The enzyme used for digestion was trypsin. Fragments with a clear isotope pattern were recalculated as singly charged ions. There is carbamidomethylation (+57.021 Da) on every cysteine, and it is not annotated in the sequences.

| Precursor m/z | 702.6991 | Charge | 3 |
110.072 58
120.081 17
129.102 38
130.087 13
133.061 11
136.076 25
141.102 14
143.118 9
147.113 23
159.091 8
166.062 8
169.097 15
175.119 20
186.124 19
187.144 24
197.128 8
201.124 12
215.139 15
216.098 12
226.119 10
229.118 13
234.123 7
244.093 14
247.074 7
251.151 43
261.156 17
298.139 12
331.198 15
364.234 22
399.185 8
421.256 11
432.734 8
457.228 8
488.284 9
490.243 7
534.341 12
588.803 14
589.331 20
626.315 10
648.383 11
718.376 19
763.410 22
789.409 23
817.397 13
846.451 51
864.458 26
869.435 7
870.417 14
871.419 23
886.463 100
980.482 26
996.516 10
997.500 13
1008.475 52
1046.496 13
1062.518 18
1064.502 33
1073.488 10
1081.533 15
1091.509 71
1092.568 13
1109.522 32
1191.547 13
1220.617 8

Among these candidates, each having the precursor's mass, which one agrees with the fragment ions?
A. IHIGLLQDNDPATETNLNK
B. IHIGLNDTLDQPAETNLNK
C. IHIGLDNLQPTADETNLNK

IHIGLNDTLDQPAETNLNK, option B. b and y ions that find a matching peak: 10 for A, 17 for B and 11 for C.

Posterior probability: 99%
Peak assignments: {"y1 +K": 147.113, "y2 +N": 261.156, "y4 +NL": 488.284, "y5 +T": 589.331, "y6 +E": 718.376, "y7 +A": 789.409, "y8 +P": 886.463, "b2 +IH": 251.151, "b3 +I": 364.234, "b4 +G": 421.256, "b5 +L": 534.341, "b6 +N": 648.383, "b7 +D": 763.410, "b8 +T": 864.458, "b8^2+": 432.734, "b10 +LD": 1092.568, "b11 +Q": 1220.617, "y1-H2O": 129.102, "y1-NH3": 130.087, "y8-NH3": 869.435, "y9-H2O": 996.516, "y9-NH3": 997.500, "b8-H2O": 846.451, "internal PA-CO": 141.102, "internal PA": 169.097, "internal TL-CO": 187.144, "internal TL-H2O": 197.128, "internal LD-CO": 201.124, "internal TL": 215.139, "internal TN": 216.098, "internal QP": 226.119, "internal LD": 229.118, "internal DQ": 244.093, "internal PAE": 298.139, "internal PAET": 399.185, "internal PAETNL": 626.315, "immonium H": 110.072}